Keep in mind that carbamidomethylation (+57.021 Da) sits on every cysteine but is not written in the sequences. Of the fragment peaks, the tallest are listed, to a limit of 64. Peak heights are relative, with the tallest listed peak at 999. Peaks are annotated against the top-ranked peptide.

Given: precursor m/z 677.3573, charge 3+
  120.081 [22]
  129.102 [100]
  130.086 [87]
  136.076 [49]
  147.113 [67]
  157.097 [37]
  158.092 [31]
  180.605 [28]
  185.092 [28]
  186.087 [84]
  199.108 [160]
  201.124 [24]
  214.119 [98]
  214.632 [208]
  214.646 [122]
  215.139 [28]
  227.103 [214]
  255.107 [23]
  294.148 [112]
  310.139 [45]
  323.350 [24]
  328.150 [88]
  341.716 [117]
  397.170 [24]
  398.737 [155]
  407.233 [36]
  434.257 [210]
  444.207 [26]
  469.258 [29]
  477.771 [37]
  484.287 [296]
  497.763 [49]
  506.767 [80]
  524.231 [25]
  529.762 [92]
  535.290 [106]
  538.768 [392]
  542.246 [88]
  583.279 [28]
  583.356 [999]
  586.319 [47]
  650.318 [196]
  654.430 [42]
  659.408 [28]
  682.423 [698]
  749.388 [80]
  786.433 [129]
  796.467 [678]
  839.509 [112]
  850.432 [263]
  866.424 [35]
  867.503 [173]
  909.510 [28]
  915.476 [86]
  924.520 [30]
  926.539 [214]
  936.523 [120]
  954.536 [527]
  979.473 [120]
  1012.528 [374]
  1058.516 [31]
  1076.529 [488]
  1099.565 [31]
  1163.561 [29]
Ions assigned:
b5: 583.356
b6: 682.423
b7: 796.467
b9: 954.536
y9: 1076.529
y9^2: 538.768
y9-CH4SO: 1012.528
b4: 484.287
y7: 850.432
a9: 926.539
internal PE: 227.103
b8^2: 434.257
y5: 650.318
b8: 867.503
internal PE-CO: 199.108
b7^2: 398.737
y7-CH4SO: 786.433
b9-H2O: 936.523
y8: 979.473
b6^2: 341.716
a8: 839.509
y2: 294.148
y4: 535.290
y1-H2O: 129.102
internal VN: 214.119
y9-H2O^2: 529.762
internal PET: 328.150
internal PETVD: 542.246
y1-NH3: 130.086
y8-CH4SO: 915.476
internal NA: 186.087
y9-CH4SO^2: 506.767
y6: 749.388
y1: 147.113
y5-CH4SO: 586.319
internal PET-H2O: 310.139
a6: 654.430
internal SP-CO: 157.097
b9^2: 477.771
y3: 407.233
y10-CH4SO: 1099.565
internal NA-CO: 158.092
y9-H2O: 1058.516
y10: 1163.561
b9-NH3^2: 469.258
internal SP: 185.092
internal TVDQ: 444.207
internal TV: 201.124
What it could be: {"RIVDVVNASPETVDQLM(ox)K": "99%"}
PTMs: oxidation on M17
Molecular formula: C86H148N24O30S
Theoretical neutral mass: 2029.0514 Da
Cleavages seen: 14 of 17
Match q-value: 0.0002
Precursor neutral mass: 2029.050 Da
Order not fixed by the main ion series: R1-D4

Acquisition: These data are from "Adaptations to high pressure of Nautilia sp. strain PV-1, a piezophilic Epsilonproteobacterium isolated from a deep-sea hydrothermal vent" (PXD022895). Sample: Nautilia sp. PV-1. Sample conditions: strain: PV-1; material: cells; genome: NZ_CP026530. Proteins were proteolysed with trypsin. The measurements were made on Q Exactive HF.